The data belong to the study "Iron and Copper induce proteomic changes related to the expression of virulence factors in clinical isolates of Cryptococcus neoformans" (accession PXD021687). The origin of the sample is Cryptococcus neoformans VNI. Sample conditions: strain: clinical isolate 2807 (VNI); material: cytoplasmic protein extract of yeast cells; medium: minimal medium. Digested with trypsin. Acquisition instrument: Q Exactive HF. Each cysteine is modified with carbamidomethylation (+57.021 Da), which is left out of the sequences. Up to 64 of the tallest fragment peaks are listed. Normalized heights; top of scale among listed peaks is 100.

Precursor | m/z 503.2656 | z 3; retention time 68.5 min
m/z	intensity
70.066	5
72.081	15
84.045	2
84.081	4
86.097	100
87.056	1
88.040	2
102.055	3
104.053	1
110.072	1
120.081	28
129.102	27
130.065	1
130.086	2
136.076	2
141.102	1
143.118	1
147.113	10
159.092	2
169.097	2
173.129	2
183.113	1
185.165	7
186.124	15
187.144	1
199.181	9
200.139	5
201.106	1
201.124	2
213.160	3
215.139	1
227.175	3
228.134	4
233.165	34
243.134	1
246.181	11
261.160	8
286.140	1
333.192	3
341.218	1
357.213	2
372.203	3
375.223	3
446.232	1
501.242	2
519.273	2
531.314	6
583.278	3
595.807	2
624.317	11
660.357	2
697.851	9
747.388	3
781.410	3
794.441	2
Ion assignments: y1 at 147.113, y2 at 246.181, y3 at 375.223, y5 at 531.314, y6 at 660.357, y7 at 747.388, y10^2 at 595.807, y11^2 at 624.317, y12^2 at 697.851, b2 at 261.160, y1-18 at 129.102, y1-17 at 130.086, y3-18 at 357.213, a2 at 233.165, int GK at 186.124, int EGV at 286.140, int FGK at 333.192, int GKW at 372.203, int GKWE at 501.242, int FGKW at 519.273, Imm-V at 72.081, Imm-E-18 at 84.045, Imm-K-17 at 84.081, Imm-L/I at 86.097, Imm-E at 102.055, Imm-F at 120.081, Imm-W at 159.092
Matches:
1) LFGKWESEGVEVK	0.99
Mods: none
Cleavages seen: 9 of 12
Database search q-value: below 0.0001
Protein's organism: Cryptococcus neoformans
Neutral mass: 1506.775 Da
Residues whose order the peaks leave open: K4-E6, G9-V10